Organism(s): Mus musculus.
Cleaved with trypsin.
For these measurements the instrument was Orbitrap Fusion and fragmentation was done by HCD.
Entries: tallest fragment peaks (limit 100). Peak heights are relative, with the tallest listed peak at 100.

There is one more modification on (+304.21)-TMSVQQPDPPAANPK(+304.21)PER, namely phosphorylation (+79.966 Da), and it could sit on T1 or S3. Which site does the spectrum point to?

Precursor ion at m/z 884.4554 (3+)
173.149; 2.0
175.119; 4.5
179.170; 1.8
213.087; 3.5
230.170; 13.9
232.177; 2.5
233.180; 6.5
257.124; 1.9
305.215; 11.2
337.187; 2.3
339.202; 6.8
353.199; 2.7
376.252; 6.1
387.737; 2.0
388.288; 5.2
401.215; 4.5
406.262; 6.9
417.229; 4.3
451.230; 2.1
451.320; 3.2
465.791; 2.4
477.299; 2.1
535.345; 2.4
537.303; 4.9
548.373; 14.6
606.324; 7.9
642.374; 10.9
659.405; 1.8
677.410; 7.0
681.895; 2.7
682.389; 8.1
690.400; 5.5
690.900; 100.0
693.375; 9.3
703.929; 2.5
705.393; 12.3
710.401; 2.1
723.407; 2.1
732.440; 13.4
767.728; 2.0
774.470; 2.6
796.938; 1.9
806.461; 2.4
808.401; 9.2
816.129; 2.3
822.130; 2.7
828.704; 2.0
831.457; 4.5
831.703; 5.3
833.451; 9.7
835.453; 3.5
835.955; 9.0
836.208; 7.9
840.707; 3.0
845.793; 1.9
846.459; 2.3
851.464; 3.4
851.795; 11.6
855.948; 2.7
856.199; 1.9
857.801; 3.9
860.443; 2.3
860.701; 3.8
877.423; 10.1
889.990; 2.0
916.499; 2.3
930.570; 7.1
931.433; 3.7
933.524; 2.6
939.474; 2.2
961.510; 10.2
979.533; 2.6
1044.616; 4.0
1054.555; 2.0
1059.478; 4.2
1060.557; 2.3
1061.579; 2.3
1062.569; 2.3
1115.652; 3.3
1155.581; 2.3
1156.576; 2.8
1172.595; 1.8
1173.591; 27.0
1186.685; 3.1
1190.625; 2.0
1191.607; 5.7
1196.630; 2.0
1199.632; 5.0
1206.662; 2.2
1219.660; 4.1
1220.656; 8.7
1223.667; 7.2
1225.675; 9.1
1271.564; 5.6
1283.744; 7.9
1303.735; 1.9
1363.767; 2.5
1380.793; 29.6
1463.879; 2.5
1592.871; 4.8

Result: site S3, (+304.21)-TMS(+79.97)VQQPDPPAANPK(+304.21)PER. Localization to S3 is in line with b1 at 406.262 and b2 at 537.303; localization to T1 is not.

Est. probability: 0.99
Peak identities:
690.900  y10++
1380.793  y10
1173.591  b8-H3PO4
705.393  b4-H3PO4
851.795  p-H3PO4+++
305.215  cleaved tag
642.374  y9++
961.510  b6-H3PO4
833.451  b5-H3PO4
682.389  y10-NH3++
1283.744  y9
606.324  b3-H3PO4
930.570  y5
406.262  b1
1271.564  b8
537.303  b2
1592.871  y12
401.215  y3
175.119  y1
1059.478  b6
1044.616  y6
931.433  b5
213.087  int. PD
1115.652  y7
1186.685  y8
681.895  y10-H2O++
1363.767  y10-NH3
465.791  y5++
337.187  int. PPAA
451.230  int. PPAAN
796.938  y12++
257.124  int. QQ
659.405  int. K(+304.21)PE